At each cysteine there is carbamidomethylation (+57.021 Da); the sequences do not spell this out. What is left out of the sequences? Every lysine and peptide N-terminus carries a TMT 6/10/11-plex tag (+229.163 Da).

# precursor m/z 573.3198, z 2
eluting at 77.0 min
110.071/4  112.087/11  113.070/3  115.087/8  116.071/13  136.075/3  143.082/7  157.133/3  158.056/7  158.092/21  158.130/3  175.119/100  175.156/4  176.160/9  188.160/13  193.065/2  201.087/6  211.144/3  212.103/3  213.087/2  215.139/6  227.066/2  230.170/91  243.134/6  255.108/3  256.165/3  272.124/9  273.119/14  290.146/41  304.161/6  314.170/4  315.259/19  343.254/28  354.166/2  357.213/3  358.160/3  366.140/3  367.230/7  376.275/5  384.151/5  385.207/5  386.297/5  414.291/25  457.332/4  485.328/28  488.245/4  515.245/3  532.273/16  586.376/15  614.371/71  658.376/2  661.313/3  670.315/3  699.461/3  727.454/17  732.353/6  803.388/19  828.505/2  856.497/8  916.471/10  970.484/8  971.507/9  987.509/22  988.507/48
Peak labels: imm(R-NH3) 112.087; int(AA-CO) 115.087; int(AA) 143.082; y1-NH3 158.092; y1 175.119; int(AE) 201.087; int(EL-CO) 215.139; whole tag 230.170; int(EL) 243.134; int(AAE) 272.124; y2-NH3 273.119; y2 290.146; int(AEL) 314.170; a1 315.259; b1 343.254; int(LED) 358.160; int(AAEL) 385.207; a2 386.297; b2 414.291; a3 457.332; b3 485.328; y4-NH3 515.245; y4 532.273; a4 586.376; b4 614.371; y5 661.313; a5 699.461; b5 727.454; y6 732.353; y7 803.388; a6 828.505; b6 856.497
Best hit: LAAELEDR
Posterior probability: 0.99
Molecular formula: C46[13C]4H85N12[15N]O17
Monoisotopic mass: 1144.6291 Da
Mass error: -3.5 ppm
Intensity explained: 74%
Cleavages seen: 7 of 7
Protein match: Regulation of nuclear pre-mRNA domain-containing protein 1B (RPRD1B, Q9NQG5)
Position in protein: 244-251
Observed mass: 1144.625 Da
Residues the ladder does not order: none

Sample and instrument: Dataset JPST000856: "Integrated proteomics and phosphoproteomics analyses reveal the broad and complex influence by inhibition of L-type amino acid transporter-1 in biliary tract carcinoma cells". Species: Homo sapiens. Experimental condition: strain: KKU-213; material: biliary tract cancer cells; extract: whole proteome. Digestion was done with trypsin. The instrument used was Q Exactive.